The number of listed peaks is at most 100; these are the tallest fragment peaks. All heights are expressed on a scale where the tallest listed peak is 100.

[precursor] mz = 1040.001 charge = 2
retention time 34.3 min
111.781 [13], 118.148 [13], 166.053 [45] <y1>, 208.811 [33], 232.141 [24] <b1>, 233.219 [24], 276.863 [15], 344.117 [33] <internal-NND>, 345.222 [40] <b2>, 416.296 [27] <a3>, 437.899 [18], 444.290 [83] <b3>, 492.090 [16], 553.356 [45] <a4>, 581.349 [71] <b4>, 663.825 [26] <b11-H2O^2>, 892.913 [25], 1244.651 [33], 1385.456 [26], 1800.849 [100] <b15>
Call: [+144.1021]-SIVHPSYNSNTLNNDIM[+15.9949]
Match probability: 0.90
Mods: an iTRAQ 4-plex tag on the N-terminus and oxidation on M17
Chemical formula: C85[13C]3H139N24[15N]O31S
Intensity explained: 69%
From protein: Serine protease 1 (PRSS1, P00760)
Residues: 93-109

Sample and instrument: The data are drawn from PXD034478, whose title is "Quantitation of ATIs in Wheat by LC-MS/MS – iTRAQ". The study's record names Triticum aestivum and Triticum turgidum subsp. durum. Digestion protease: trypsin. Tandem mass spectra were obtained on Q Exactive HF.